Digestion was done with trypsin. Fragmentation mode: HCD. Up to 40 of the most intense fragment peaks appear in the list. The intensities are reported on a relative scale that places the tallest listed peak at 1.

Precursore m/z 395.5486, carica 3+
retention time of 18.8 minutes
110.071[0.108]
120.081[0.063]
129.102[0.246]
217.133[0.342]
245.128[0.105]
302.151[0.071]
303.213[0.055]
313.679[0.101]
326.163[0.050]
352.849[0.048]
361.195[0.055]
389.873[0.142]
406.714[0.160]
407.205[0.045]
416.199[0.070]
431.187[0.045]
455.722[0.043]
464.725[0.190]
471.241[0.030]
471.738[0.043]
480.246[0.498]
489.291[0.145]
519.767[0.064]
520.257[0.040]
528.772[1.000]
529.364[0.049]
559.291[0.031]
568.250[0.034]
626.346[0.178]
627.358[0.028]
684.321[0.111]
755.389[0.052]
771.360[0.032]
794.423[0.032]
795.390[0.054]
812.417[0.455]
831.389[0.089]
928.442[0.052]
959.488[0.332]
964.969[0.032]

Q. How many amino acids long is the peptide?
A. 9 residues in total.

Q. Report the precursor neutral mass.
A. Applying (m/z − 1.00728) × 3 yields 1183.624 Da.

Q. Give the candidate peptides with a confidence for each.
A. KPFGEHWRK
Posterior probability: 0.99
Alternative assignments: none

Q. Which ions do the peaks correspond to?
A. 303.213 -> y2, 489.291 -> y3, 626.346 -> y4, 313.679 -> y4++, 755.389 -> y5, 812.417 -> y6, 406.714 -> y6++, 959.488 -> y7, 480.246 -> y7++, 528.772 -> y8++, 352.849 -> y8+++, 559.291 -> b5, 519.767 -> b8++, 129.102 -> y1-H2O, 795.390 -> y6-NH3, 471.241 -> y7-H2O++, 471.738 -> y7-NH3++, 520.257 -> y8-NH3++, 389.873 -> p-NH3+++, 217.133 -> internal PF-CO, 245.128 -> internal PF, 302.151 -> internal PFG, 568.250 -> internal PFGEH, 110.071 -> imm. H, 120.081 -> imm. F